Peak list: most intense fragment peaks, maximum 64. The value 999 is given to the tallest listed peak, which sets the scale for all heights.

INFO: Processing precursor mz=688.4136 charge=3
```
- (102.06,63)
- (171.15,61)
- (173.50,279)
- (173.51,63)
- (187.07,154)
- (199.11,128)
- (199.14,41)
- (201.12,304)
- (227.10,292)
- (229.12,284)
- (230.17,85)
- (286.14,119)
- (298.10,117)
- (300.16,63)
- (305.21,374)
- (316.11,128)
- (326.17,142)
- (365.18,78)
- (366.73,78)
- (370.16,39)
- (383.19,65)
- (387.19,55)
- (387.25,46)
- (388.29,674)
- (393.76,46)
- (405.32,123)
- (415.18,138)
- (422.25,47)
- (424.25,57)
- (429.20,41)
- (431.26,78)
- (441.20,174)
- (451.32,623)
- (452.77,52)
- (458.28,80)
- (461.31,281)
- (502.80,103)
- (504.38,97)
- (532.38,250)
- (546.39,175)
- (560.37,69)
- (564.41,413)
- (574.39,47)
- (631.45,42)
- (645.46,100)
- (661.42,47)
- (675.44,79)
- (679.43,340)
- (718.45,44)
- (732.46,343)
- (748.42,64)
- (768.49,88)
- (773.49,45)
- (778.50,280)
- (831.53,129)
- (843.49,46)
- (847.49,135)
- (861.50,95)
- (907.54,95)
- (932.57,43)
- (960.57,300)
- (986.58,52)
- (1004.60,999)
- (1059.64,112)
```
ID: VEGEIK[+304.2071]VPEVDIK[+304.2071] [99%]
Modified residues: a TMTpro tag on K6 and a TMTpro tag on K13
Chemical formula: C81[13C]14H161N17[15N]4O28
Precursor mass error: +0.9 ppm
Protein: AHNAK nucleoprotein (Ahnak, E9Q616)
Residues whose order the peaks leave open: V1-E2
Fragment annotation: 102.06 is Imm-E, 187.07 is internal EG, 199.11 is internal PE-CO, 201.12 is a2, 227.10 is internal PE, 229.12 is b2, 286.14 is b3, 298.10 is internal EGE-H2O, 300.16 is internal GEI, 305.21 is cleaved tag, 316.11 is internal EGE, 326.17 is internal VPE, 387.19 is a4, 415.18 is b4, 429.20 is internal EGEI, 441.20 is internal PEVD, 451.32 is y1, 502.80 is y6 2+, 504.38 is internal K[+304.2071]V-CO, 532.38 is internal K[+304.2071]V, 546.39 is y2-H2O, 564.41 is y2, 645.46 is internal IK[+304.2071]V, 661.42 is y3-H2O, 675.44 is internal EIK[+304.2071], 679.43 is y3, 732.46 is internal GEIK[+304.2071], 768.49 is y8 2+, 778.50 is y4, 907.54 is y5, 932.57 is a6, 960.57 is b6, 986.58 is y6-H2O, 1004.60 is y6, 1059.64 is b7

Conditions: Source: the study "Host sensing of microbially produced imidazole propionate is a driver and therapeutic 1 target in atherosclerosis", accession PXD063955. Sample species: Mus musculus. Proteins were subjected to digestion with trypsin. Spectra were acquired by HCD fragmentation; the instrument was Orbitrap Fusion.